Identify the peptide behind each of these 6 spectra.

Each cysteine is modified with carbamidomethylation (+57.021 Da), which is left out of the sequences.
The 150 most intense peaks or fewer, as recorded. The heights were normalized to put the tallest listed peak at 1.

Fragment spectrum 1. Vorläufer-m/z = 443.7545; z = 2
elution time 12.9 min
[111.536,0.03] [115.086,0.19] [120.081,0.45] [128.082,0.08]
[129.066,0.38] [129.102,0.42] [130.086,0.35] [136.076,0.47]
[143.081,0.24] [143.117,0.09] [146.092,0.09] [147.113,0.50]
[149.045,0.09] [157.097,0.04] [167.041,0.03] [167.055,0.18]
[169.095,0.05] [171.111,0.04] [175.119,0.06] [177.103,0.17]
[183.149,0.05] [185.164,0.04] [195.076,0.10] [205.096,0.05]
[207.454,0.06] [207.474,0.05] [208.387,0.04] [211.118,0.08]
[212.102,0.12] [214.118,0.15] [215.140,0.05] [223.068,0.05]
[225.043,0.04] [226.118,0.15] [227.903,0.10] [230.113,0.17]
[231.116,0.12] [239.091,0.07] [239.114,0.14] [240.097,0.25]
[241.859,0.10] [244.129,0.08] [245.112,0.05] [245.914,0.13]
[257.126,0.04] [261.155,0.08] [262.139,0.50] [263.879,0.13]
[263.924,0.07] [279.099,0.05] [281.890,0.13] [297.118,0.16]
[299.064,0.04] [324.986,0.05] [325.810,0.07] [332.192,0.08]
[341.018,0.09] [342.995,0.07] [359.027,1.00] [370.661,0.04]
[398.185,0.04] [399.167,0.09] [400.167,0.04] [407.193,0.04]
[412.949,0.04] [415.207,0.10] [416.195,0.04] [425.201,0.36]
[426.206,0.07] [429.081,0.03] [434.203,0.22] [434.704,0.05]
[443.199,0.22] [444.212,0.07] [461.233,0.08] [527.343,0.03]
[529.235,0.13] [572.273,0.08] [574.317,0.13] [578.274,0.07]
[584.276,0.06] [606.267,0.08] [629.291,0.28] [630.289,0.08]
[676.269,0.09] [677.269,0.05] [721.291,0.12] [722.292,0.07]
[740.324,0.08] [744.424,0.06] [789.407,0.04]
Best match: AAAVIEANK
Conf.: secure, 99%
PTMs: none | Molecular formula: C38H67N11O13 | Error: +2.8 ppm | Matched intensity: 20% | Observed mass: 885.494 Da | Order taken from the database: none
Peaks accounted for: 115.086 a2, 129.102 y1-18, 130.086 y1-17, 143.081 b2, 147.113 y1, 214.118 b3, 244.129 y2-17, 261.155 y2, 332.192 y3, 461.233 y4, 574.317 y5, 744.424 y7

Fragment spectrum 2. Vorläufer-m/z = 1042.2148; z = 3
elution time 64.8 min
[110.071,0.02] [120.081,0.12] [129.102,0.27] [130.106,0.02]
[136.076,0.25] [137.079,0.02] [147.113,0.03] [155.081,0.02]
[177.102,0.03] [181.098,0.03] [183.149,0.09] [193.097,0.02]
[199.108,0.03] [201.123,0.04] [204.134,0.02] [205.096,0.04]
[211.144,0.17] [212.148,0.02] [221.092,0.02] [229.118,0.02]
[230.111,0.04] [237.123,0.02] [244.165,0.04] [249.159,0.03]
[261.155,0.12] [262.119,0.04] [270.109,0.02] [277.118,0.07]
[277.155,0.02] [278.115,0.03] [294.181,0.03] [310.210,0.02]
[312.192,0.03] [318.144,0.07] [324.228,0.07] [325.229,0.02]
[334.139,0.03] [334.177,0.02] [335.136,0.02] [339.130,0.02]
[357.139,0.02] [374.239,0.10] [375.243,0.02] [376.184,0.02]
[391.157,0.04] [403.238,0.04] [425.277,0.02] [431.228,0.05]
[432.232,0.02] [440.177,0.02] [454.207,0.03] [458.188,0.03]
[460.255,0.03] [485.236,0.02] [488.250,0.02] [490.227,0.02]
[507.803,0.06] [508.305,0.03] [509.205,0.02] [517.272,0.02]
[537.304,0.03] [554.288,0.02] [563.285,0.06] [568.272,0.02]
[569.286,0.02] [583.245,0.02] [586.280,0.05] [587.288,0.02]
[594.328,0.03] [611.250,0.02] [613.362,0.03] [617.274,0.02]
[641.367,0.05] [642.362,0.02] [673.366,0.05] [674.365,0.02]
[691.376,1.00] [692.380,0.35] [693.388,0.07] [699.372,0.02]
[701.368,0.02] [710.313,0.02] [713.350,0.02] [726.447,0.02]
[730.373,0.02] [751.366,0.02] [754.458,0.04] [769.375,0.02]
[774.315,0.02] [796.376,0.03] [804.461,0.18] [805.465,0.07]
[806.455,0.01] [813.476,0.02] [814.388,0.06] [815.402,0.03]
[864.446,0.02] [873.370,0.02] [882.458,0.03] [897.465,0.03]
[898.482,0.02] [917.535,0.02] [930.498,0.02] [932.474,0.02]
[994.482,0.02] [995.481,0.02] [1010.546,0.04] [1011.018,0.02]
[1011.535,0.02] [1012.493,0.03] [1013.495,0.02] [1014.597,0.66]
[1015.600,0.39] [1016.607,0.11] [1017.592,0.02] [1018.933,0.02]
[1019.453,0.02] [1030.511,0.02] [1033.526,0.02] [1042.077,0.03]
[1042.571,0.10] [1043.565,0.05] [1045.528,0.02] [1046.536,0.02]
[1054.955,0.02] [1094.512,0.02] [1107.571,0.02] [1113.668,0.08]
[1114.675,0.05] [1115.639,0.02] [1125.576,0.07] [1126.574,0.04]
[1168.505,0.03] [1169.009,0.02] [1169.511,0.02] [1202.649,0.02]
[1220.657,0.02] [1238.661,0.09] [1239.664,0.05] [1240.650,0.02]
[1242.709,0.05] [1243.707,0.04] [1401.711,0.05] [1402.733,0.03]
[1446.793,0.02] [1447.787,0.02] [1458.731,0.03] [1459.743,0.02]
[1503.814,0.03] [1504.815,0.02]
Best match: DLKPDGSTPTLLYGYGGFEVPLLPGYLGGK
Conf.: secure, 99%
PTMs: none | Molecular formula: C147H222N32O43 | Error: +1.8 ppm | Matched intensity: 79% | Observed mass: 3123.623 Da | Order taken from the database: D1-L2, K3-D5, G6-S7, P9-T10, G17-F18
Peaks accounted for: 120.081 F immonium, 129.102 y1-18, 130.106 y1-18 isotope, 136.076 Y immonium, 137.079 Y immonium isotope, 147.113 y1, 155.081 internal PG, 177.102 internal GF-28, 181.098 internal TP-18, 183.149 internal PL-28, 193.097 internal YG-28, 199.108 internal TP, 201.123 a2, 204.134 y2, 205.096 internal GF, 211.144 internal PL, 212.148 internal PL isotope, 221.092 internal YG, 229.118 b2, 249.159 internal LY-28, 261.155 y3, 262.119 internal GGF, 270.109 internal PDG, 277.118 internal FE, 277.155 internal LY, 278.115 internal GYG, 294.181 internal PTL-18, 310.210 internal VPL, 312.192 internal PTL, 318.144 internal PGY, 324.228 internal PLL, 325.229 internal PLL isotope, 334.139 internal GFE, 334.177 internal LYG, 335.136 internal GYGG, 357.139 internal PDGS, 374.239 y4, 375.243 y4 isotope, 376.184 internal FEV, 425.277 internal PTLL, 431.228 internal LPGY, 432.232 internal LPGY isotope, 458.188 internal PDGST, 488.250 internal PGYLG, 507.803 y10^2, 508.305 y10^2 isotope, 537.304 y5, 554.288 b11-18^2, 563.285 b11^2, 569.286 b5, 594.328 y6, 641.367 internal PLLPGY, 691.376 y7, 692.380 y7 isotope, 693.388 y7 2nd isotope, 701.368 b13^2, 713.350 b7, 796.376 b8-18, 804.461 y8, 805.465 y8 isotope, 814.388 b8, 917.535 y9, 994.482 b10-18, 995.481 b10-18 isotope, 1012.493 b10, 1013.495 b10 isotope, 1014.597 y10, 1015.600 y10 isotope, 1016.607 y10 2nd isotope, 1107.571 b11-18, 1113.668 y11, 1114.675 y11 isotope, 1125.576 b11, 1126.574 b11 isotope, 1220.657 b12-18, 1238.661 b12, 1239.664 b12 isotope, 1242.709 y12, 1243.707 y12 isotope, 1401.711 b13, 1446.793 y14, 1447.787 y14 isotope, 1458.731 b14, 1459.743 b14 isotope, 1503.814 y15, 1504.815 y15 isotope

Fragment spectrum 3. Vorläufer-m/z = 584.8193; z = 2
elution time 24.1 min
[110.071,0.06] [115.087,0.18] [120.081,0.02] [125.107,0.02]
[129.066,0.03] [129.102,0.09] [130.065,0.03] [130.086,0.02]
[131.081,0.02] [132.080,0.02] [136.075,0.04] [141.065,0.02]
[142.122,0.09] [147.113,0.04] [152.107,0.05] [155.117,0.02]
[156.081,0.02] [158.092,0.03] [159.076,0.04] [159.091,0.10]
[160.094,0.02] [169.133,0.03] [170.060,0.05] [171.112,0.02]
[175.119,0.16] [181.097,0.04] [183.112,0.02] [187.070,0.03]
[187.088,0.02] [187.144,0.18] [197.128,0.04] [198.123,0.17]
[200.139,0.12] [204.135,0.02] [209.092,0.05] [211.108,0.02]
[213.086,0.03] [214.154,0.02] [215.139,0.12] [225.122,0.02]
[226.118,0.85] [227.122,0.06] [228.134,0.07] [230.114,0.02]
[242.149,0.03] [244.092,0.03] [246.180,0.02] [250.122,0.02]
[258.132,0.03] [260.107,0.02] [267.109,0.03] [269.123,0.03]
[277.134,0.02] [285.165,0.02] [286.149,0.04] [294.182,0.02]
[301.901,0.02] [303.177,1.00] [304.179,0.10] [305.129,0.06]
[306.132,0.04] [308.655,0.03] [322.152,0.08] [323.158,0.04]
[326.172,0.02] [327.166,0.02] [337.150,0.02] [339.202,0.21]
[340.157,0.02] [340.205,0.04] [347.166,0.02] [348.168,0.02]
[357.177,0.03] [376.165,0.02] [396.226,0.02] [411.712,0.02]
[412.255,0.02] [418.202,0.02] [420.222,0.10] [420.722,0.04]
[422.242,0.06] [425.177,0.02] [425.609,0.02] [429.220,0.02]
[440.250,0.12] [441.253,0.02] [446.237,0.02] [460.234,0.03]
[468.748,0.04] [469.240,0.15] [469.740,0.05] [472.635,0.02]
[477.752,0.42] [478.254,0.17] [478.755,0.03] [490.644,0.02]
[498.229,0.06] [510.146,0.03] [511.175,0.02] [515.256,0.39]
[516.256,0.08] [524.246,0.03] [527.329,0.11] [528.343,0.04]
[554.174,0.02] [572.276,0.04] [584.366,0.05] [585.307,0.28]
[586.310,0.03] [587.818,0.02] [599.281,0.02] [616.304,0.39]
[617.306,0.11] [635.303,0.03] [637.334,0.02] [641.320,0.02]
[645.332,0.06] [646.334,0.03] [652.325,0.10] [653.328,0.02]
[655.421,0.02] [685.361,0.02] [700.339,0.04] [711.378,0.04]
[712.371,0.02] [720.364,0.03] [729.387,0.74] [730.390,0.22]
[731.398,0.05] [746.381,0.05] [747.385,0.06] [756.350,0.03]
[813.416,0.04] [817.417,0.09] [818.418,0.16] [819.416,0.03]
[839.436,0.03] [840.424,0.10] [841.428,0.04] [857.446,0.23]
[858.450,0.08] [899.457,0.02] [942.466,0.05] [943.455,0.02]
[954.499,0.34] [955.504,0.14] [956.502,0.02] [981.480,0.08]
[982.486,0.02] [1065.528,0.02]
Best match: LTPQLTPDQR
Conf.: secure, 99%
PTMs: none | Molecular formula: C50H85N15O17 | Error: -0.6 ppm | Matched intensity: 67% | Observed mass: 1167.624 Da | Order taken from the database: L1-T2
Peaks accounted for: 158.092 y1-17, 175.119 y1, 187.144 a2, 197.128 b2-18, 198.123 internal PQ-28, 213.086 internal PD, 214.154 internal QL-28, 215.139 b2, 226.118 internal PQ, 227.122 internal PQ isotope, 242.149 internal QL, 244.092 internal DQ, 285.165 y2-18, 286.149 y2-17, 294.182 b3-18, 303.177 y2, 304.179 y2 isotope, 308.655 y5^2, 327.166 internal TPQ, 339.202 internal PQL, 340.205 internal PQL isotope, 412.255 a4, 418.202 y3, 420.222 y7-18^2, 420.722 y7-18^2 isotope, 422.242 b4-18, 440.250 b4, 441.253 b4 isotope, 468.748 y8-18^2, 469.240 y8-17^2, 469.740 y8-17^2 isotope, 477.752 y8^2, 478.254 y8^2 isotope, 478.755 y8^2 2nd isotope, 498.229 y4-17, 515.256 y4, 516.256 y4 isotope, 599.281 y5-17, 616.304 y5, 617.306 y5 isotope, 652.325 internal PQLTPD, 653.328 internal PQLTPD isotope, 711.378 y6-18, 729.387 y6, 730.390 y6 isotope, 731.398 y6 2nd isotope, 839.436 y7-18, 840.424 y7-17, 841.428 y7-17 isotope, 857.446 y7, 858.450 y7 isotope, 954.499 y8, 955.504 y8 isotope, 956.502 y8 2nd isotope

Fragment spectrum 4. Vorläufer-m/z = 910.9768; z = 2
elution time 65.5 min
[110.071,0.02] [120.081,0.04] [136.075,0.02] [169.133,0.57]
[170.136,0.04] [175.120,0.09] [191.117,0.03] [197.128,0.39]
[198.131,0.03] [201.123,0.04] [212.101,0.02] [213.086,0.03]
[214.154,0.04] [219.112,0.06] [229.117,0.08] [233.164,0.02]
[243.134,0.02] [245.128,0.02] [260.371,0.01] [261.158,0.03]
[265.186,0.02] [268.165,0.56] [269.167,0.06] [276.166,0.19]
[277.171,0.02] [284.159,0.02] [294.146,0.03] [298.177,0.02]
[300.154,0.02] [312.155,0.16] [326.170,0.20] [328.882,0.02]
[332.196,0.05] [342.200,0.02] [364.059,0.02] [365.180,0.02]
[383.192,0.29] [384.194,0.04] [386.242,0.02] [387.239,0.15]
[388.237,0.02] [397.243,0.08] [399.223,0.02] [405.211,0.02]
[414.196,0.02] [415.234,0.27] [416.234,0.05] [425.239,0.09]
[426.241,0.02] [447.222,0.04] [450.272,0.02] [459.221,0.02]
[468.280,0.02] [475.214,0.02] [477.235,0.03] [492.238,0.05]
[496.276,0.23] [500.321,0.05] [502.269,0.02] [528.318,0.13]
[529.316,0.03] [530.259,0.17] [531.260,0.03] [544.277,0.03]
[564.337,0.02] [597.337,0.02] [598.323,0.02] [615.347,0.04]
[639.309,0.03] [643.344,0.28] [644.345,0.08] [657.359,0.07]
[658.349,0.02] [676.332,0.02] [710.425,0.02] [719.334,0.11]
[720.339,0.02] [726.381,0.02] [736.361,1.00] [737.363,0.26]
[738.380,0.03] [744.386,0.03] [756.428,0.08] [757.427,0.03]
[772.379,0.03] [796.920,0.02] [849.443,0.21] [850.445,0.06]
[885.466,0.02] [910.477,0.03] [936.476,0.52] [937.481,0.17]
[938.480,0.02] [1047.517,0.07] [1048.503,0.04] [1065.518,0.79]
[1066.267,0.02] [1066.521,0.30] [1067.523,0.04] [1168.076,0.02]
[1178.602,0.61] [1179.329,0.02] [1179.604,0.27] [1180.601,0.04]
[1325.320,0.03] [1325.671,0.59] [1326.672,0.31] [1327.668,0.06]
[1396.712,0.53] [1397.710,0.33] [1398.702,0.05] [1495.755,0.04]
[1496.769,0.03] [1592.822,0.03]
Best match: IDPVAFIESIPFSETR
Conf.: secure, 99%
PTMs: none | Molecular formula: C84H129N19O26 | Error: +1.9 ppm | Matched intensity: 89% | Observed mass: 1819.939 Da | Order taken from the database: I1-D2
Peaks accounted for: 120.081 F immonium, 169.133 internal PV-28, 170.136 internal PV-28 isotope, 175.120 y1, 191.117 internal AF-28, 197.128 internal PV, 198.131 internal PV isotope, 201.123 a2, 213.086 internal DP, 219.112 internal AF, 229.117 b2, 233.164 internal FI-28, 243.134 internal IE, 245.128 internal PF, 261.158 internal FI, 268.165 internal PVA, 269.167 internal PVA isotope, 276.166 y2, 277.171 y2 isotope, 298.177 a3, 312.155 internal DPV, 326.170 b3, 332.196 internal AFI, 383.192 internal DPVA, 384.194 internal DPVA isotope, 397.243 a4, 405.211 y3, 415.234 internal PVAF, 416.234 internal PVAF isotope, 425.239 b4, 426.241 b4 isotope, 468.280 a5, 475.214 y4-17, 477.235 internal FIES, 492.238 y4, 496.276 b5, 528.318 internal PVAFI, 615.347 a6, 639.309 y5, 643.344 b6, 644.345 b6 isotope, 657.359 internal PVAFIE, 719.334 y6-17, 720.339 y6-17 isotope, 736.361 y6, 737.363 y6 isotope, 756.428 b7, 757.427 b7 isotope, 796.920 y14^2, 849.443 y7, 850.445 y7 isotope, 885.466 b8, 936.476 y8, 937.481 y8 isotope, 938.480 y8 2nd isotope, 1047.517 y9-18, 1048.503 y9-17, 1065.518 y9, 1066.521 y9 isotope, 1067.523 y9 2nd isotope, 1178.602 y10, 1179.604 y10 isotope, 1180.601 y10 2nd isotope, 1325.671 y11, 1326.672 y11 isotope, 1327.668 y11 2nd isotope, 1396.712 y12, 1397.710 y12 isotope, 1398.702 y12 2nd isotope, 1592.822 y14

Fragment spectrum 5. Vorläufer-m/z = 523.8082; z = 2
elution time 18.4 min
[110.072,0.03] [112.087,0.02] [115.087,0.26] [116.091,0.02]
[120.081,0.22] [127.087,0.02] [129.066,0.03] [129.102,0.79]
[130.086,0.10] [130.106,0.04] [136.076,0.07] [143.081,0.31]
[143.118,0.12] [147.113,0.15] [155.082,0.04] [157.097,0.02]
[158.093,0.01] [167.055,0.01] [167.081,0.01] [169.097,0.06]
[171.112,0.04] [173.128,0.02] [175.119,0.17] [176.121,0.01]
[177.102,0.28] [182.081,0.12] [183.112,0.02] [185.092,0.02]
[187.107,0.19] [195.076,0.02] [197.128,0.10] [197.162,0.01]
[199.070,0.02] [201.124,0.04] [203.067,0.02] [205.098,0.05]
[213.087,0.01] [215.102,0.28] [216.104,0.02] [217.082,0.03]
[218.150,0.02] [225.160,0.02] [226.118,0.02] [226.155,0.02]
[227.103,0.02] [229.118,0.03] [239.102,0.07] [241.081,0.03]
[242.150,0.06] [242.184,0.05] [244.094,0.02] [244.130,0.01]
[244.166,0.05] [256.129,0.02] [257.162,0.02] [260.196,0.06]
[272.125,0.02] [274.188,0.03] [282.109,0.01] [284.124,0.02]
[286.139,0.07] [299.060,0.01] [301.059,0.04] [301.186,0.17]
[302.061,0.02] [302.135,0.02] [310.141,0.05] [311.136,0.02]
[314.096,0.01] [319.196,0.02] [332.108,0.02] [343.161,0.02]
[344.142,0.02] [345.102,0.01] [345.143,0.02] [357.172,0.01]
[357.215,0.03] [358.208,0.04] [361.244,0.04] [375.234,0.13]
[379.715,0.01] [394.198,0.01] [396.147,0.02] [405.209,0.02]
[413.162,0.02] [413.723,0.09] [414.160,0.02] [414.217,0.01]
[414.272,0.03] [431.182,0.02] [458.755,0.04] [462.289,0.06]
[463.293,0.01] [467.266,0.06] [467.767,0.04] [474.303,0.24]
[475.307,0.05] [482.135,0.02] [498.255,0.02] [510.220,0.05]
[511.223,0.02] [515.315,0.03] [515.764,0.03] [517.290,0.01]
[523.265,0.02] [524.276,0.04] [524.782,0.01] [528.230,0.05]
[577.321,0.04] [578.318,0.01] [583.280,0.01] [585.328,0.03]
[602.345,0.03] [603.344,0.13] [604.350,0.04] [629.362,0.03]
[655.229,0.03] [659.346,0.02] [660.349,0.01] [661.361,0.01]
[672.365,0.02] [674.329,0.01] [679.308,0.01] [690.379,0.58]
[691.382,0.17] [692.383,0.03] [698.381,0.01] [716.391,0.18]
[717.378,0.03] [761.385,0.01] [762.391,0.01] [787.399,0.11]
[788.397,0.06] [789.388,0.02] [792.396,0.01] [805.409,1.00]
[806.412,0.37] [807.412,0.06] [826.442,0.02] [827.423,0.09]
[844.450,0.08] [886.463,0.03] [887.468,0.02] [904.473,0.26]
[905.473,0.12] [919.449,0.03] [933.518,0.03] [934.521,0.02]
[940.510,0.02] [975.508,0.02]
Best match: LKDIDTTIK
Conf.: probable, 90%
PTMs: none | Molecular formula: C46H83N11O16 | Error: -0.1 ppm | Matched intensity: 16% | Observed mass: 1045.602 Da | Order taken from the database: none
Peaks accounted for: 129.102 y1-18, 130.086 y1-17, 130.106 y1-18 isotope, 147.113 y1, 225.160 b2-17, 242.184 b2, 260.196 y2, 357.215 b3, 361.244 y3, 458.755 y8-17^2, 462.289 y4, 463.293 y4 isotope, 467.266 y8^2, 467.767 y8^2 isotope, 577.321 y5, 585.328 b5, 933.518 y8, 934.521 y8 isotope

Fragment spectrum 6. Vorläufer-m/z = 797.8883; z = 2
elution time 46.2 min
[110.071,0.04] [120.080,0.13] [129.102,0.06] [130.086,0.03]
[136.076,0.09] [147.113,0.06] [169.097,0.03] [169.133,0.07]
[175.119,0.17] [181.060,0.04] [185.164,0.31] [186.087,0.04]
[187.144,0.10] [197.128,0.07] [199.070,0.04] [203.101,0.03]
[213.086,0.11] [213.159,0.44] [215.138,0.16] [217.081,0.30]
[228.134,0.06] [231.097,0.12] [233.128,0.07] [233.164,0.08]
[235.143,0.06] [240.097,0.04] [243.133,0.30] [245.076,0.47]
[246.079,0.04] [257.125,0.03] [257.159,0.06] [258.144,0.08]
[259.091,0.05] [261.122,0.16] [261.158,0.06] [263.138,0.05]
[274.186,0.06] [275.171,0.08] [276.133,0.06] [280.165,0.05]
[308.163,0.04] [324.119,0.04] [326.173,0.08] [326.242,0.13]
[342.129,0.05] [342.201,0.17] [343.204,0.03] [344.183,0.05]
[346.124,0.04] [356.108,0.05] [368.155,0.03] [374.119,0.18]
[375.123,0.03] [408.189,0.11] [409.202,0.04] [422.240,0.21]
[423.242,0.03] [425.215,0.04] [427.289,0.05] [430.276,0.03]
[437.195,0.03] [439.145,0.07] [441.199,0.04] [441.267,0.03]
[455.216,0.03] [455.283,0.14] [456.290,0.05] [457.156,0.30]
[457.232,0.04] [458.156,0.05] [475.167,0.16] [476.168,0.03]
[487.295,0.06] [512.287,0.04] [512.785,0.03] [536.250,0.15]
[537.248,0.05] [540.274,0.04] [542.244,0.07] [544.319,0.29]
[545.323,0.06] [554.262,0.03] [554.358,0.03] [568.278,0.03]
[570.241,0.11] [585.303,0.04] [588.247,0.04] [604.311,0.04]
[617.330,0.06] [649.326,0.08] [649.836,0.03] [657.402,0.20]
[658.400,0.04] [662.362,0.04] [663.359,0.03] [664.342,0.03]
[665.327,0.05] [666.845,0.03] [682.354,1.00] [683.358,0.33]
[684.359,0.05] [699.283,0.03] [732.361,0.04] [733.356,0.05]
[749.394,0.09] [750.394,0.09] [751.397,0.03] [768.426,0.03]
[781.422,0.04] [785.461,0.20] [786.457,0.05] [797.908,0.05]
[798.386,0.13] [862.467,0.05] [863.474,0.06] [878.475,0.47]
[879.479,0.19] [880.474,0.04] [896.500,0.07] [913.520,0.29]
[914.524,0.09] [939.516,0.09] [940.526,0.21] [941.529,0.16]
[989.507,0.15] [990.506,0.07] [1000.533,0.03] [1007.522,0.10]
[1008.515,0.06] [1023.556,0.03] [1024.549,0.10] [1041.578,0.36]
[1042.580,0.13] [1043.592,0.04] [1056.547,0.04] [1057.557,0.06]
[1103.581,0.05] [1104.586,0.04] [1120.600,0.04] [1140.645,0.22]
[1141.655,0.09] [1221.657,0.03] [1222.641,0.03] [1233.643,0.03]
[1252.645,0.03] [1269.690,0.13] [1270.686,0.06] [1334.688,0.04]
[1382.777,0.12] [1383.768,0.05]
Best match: DEETLEPVPYFQK
Conf.: secure, 99%
PTMs: none | Molecular formula: C73H107N15O25 | Error: +3.6 ppm | Matched intensity: 40% | Observed mass: 1593.762 Da | Order taken from the database: D1-E2
Peaks accounted for: 120.080 F immonium, 129.102 y1-18, 130.086 y1-17, 136.076 Y immonium, 147.113 y1, 217.081 a2, 245.076 b2, 246.079 b2 isotope, 257.159 y2-18, 258.144 y2-17, 275.171 y2, 326.173 internal EPV, 344.183 internal ETL, 346.124 a3, 356.108 b3-18, 374.119 b3, 375.123 b3 isotope, 408.189 internal PYF, 422.240 y3, 423.242 y3 isotope, 457.156 b4-18, 458.156 b4-18 isotope, 475.167 b4, 476.168 b4 isotope, 536.250 internal PYFQ, 537.248 internal PYFQ isotope, 568.278 y4-17, 570.241 b5-18, 585.303 y4, 588.247 b5, 604.311 internal PVPYF, 665.327 y5-17, 666.845 y11-18^2, 682.354 y5, 683.358 y5 isotope, 684.359 y5 2nd isotope, 699.283 b6-18, 781.422 y6, 878.475 y7, 879.479 y7 isotope, 989.507 y8-18, 990.506 y8-18 isotope, 1007.522 y8, 1103.581 y9-17, 1104.586 y9-17 isotope, 1120.600 y9, 1221.657 y10

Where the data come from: The digesting enzyme was trypsin. Setup: Q Exactive, HCD.